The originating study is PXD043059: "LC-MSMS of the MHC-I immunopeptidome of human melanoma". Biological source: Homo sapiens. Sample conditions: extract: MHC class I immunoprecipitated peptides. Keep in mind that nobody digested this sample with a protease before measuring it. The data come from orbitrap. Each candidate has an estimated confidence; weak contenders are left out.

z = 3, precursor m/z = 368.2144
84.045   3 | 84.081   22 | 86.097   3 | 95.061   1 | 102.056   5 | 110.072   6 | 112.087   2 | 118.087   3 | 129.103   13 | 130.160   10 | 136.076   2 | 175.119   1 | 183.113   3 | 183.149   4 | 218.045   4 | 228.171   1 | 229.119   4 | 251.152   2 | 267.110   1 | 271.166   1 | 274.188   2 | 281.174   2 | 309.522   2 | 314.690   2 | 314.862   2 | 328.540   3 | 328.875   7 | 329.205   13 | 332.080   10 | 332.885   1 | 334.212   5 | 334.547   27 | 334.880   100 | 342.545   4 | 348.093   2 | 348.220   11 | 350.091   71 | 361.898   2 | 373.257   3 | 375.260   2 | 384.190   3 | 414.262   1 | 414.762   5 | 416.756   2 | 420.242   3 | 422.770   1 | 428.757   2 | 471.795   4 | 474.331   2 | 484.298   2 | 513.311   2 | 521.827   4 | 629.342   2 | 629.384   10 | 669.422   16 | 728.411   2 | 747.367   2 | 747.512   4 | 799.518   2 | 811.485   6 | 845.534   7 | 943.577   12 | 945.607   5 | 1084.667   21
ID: KVKSYIHEV (prob. 0.90)
Precursor error: +2.8 ppm
Intensity explained: 12%
Protein's organism: Homo sapiens
Interpreted peaks:
84.081  imm(K-NH3)
110.072  imm(H)
102.056  imm(E)
229.119  y2-H2O
420.242  b7-NH3²⁺
86.097  imm(L/I)
118.087  y1
84.045  imm(E-H2O)
384.190  y3
136.076  imm(Y)
747.367  y6
428.757  b7²⁺
228.171  b2